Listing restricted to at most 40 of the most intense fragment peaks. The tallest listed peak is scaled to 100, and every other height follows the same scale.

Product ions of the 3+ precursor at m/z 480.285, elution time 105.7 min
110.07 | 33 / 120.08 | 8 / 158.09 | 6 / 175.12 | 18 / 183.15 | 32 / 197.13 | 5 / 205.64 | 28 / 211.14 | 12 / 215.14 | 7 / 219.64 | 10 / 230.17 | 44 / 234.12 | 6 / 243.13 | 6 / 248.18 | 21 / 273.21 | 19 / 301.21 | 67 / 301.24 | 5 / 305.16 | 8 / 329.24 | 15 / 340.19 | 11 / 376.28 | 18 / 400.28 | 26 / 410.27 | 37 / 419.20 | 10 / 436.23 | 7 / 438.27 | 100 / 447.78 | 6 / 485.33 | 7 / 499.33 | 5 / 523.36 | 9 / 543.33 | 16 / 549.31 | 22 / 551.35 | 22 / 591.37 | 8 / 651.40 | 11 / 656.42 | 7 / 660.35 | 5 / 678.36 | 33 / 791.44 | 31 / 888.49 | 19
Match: (tmt)-AHLPLEINFR
Confidence in the match: very strong
Modified residues: a TMT 6/10/11-plex tag on the N-terminus | Formula: C64[13C]4H108N17[15N]O16 | Calculated mass: 1437.8295 Da | Share of listed intensity explained: 76% | Cleavages seen: 8 of 9 | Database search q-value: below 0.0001 | Observed mass: 1437.833 Da
Peaks accounted for:
ion	m/z
immonium H	110.07
immonium F	120.08
y1-NH3	158.09
y1	175.12
internal LP-CO	183.15
internal LP	211.14
internal LE-CO	215.14
b2^2	219.64
intact tag	230.17
internal LE	243.13
a1	273.21
b1	301.21
y2-NH3	305.16
internal PLE	340.19
a2	410.27
y3-NH3	419.20
y3	436.23
b2	438.27
a3	523.36
y4	549.31
b3	551.35
y5-H2O	660.35
y5	678.36
y6	791.44
y7	888.49

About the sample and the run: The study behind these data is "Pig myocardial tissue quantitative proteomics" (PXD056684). Species sampled: Sus scrofa domesticus. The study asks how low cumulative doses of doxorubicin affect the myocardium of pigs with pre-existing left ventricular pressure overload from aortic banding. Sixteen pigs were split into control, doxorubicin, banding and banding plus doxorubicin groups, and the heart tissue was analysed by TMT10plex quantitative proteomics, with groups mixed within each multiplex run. Experimental condition: strain: Large White; material: myocardial tissue. Proteins were cut into peptides with trypsin. Acquisition details: instrument Orbitrap Fusion, fragmentation HCD.